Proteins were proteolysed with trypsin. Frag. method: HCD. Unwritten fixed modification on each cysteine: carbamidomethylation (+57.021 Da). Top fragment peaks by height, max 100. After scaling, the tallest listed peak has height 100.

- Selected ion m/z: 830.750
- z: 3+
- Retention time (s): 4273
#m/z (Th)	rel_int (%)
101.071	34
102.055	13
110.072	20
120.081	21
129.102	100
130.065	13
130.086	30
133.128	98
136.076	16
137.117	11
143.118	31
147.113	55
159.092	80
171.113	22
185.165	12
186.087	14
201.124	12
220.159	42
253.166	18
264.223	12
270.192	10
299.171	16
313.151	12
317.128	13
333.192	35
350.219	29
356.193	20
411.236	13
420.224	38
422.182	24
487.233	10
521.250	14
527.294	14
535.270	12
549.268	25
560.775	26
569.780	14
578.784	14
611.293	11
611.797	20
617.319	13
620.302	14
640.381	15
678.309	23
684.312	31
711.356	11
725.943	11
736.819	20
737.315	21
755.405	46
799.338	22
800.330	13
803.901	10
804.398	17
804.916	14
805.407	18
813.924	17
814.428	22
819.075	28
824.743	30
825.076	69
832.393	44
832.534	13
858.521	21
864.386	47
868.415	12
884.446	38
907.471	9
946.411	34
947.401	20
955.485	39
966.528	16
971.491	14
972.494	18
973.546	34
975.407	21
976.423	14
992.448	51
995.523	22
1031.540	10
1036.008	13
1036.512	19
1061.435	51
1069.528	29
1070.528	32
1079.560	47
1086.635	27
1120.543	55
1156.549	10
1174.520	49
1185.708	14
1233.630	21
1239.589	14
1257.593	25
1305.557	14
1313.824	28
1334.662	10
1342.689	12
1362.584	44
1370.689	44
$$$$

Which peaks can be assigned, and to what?
147.11 y1, 333.19 y2, 420.22 y3, 549.27 y4, 678.31 y5, 864.39 y6, 992.45 y7, 1120.54 y8, 560.78 y8++, 1233.63 y9, 617.32 y9++, 1334.66 y10, 711.36 y11++, 803.90 y13++, 868.42 y14++, 270.19 b2, 527.29 b4, 640.38 b5, 755.41 b6, 884.45 b7, 955.49 b8, 1069.53 b9, 535.27 b9++, 1156.55 b10, 578.78 b10++, 1370.69 b12, 813.92 b14++, 971.49 b16++, 1036.01 b17++, 129.10 y1-H2O, 130.09 y1-NH3, 253.17 b2-NH3, 569.78 b10-H2O++, 1239.59 b11-H2O, 620.30 b11-H2O++, 804.92 b14-H2O++, 805.41 b14-NH3++, 1070.53 b18-H2O++, 1342.69 a12, 824.74 parent-H2O+++, 825.08 parent-NH3+++, 186.09 int AN, 101.07 Imm-Q, 102.06 Imm-E, 159.09 Imm-W, 804.40 y13++ isotope, 814.43 b14++ isotope, 1036.51 b17++ isotope

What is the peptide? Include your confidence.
{"LRQELDEANSTIKQWEESWK": "99%"}
Another precursor seems to contribute: AVQGMLDFDYVCSR [z=2] - 171.11 b2, 299.17 b3, 356.19 b4, 422.18 y3, 487.23 b5, 521.25 y4, 684.31 y5, 799.34 y6, 946.41 y7, 1061.44 y8, 1174.52 y9, 1305.56 y10, 1362.58 y11